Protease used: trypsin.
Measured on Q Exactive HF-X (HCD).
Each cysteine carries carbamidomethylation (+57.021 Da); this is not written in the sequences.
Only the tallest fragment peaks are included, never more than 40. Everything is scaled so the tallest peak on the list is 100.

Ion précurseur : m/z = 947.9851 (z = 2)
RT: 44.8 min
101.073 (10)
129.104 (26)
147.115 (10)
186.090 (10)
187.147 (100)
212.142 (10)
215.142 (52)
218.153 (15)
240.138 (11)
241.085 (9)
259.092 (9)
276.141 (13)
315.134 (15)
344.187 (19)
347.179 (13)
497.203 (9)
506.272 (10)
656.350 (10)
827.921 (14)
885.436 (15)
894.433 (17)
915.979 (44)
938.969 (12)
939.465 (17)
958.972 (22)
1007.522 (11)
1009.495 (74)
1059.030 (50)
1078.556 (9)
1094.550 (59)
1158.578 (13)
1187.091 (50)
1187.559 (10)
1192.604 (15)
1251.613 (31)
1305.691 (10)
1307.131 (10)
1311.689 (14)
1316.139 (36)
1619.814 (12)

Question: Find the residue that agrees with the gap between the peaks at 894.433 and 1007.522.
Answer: The step is 113.089; leucine or isoleucine (L/I) has residue mass 113.084 and matches it.

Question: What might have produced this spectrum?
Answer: M(+15.99)KANELNALSTAEMVEK [90%]

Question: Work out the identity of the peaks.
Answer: 129.104 -> y1-H2O; 147.115 -> y1; 212.142 -> b2-CH4SO; 276.141 -> b2; 347.179 -> b3; 506.272 -> y4; 894.433 -> y8; 915.979 -> p-CH4SO^2+; 938.969 -> p-H2O^2+; 939.465 -> p-NH3^2+; 1007.522 -> y9; 1078.556 -> y10; 1192.604 -> y11; 1305.691 -> y12; 1619.814 -> y15

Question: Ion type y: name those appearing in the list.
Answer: y1, y4, y8, y9, y10, y11, y12 and y15.

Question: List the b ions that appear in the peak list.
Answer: b2 and b3.

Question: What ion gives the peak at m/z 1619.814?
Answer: Ion: y15. m/z: 1619.814. Corresponds to the last 15 residues (ANELNALSTAEMVEK), charge 1+.

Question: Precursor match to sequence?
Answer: Theoretical m/z 947.9661; mass error +20.1 ppm.